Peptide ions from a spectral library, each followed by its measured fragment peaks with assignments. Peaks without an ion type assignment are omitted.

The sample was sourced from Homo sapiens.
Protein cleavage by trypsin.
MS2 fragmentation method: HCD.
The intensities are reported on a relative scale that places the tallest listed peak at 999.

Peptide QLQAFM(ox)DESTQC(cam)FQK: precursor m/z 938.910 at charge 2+
101.071	697	a1
120.081	954	F immonium
129.102	918	y1-H2O
130.086	139	y1-NH3
147.113	315	y1
172.107	140	QA-CO internal
200.103	88	QA internal
214.155	621	a2
224.139	327	b2-H2O
225.123	229	b2-NH3
242.149	470	b2
257.160	100	y2-H2O
258.144	124	y2-NH3
276.134	70	FQ internal
352.197	132	b3-H2O
353.181	999	b3-NH3
370.208	304	b3
423.233	105	b4-H2O
424.218	330	b4-NH3
582.270	354	y4
710.327	94	y5
811.376	108	y6
898.400	402	y7
1225.517	115	y10-CH4SO
ID confidence: 99%

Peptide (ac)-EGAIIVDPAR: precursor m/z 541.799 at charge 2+
157.135	11	AI-CO internal
158.093	21	y1-NH3
169.098	32	PA internal
175.120	263	y1
185.130	27	AI internal
211.073	20	b2-H2O
229.084	544	b2
242.151	41	GAI internal
282.111	54	b3-H2O
298.214	30	AII internal
300.121	28	b3
325.201	53	y3-H2O
326.182	62	y3-NH3
328.190	36	IVD internal
343.211	999	y3
395.195	74	b4-H2O
458.238	27	y4
508.282	23	b5-H2O
526.292	20	b5
557.310	59	y5
670.393	65	y6
740.385	61	b7
783.473	42	y7
854.516	130	y8
911.539	51	y9
ID confidence: 99%

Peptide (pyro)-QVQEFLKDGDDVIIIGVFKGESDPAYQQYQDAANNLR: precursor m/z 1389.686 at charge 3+
120.081	71	F immonium
175.119	180	y1
258.109	234	QE internal
276.171	212	FK internal
288.204	99	y2
339.167	416	b3
402.247	67	y3
468.210	999	b4
516.290	120	y4
587.283	92	a5
587.329	118	y5
615.278	517	b5
658.365	662	y6
679.318	67	b12++
728.361	169	b6
735.859	93	b13++
773.392	153	y7
792.403	73	b14++
826.397	161	y14++
901.451	172	y8
971.484	260	b8
1064.515	228	y9
1143.531	128	b10
1192.575	205	y10
1236.085	173	y22++
1236.588	293	y22++ isotope
1292.628	125	y23++
1320.633	205	y11
1349.172	106	y24++
1357.633	176	b12
1455.246	68	y26++
1470.717	226	b13
1483.696	120	y12
1583.802	128	b14
1598.795	62	y29++
1599.287	136	y29++ isotope
1651.788	869	y14
1696.891	92	b15
1766.815	67	y15
2039.918	134	y18
ID confidence: 99%

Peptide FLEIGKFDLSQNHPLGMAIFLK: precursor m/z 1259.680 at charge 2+
110.071	89	H immonium
120.080	408	F immonium
129.102	325	y1-H2O
186.123	184	GK internal
233.164	484	a2
261.159	618	b2
299.208	91	IGK internal
390.201	999	b3
407.264	524	y3
503.286	160	b4
520.348	196	y4
591.387	234	y5
779.445	287	y7
835.467	181	b7
950.502	338	b8
980.029	162	y17++
989.582	737	y9
1000.013	172	b18++
1000.515	259	b18++ isotope
1008.533	159	y18++
1056.561	225	b19++
1063.587	147	b9
1126.638	250	y10
1130.082	441	b20++
1150.614	149	b10
1186.626	262	b21++
1187.123	520	b21++ isotope
1240.679	180	y11
1250.666	150	precursor-H2O++
1251.167	441	precursor-NH3++
1251.669	858	precursor-NH3++ isotope
1368.735	87	y12
1455.771	284	y13
1529.758	476	b13
1530.773	604	b13 isotope
1568.840	215	y14
1569.849	237	y14 isotope
1683.883	221	y15
1830.938	270	y16
ID confidence: 99%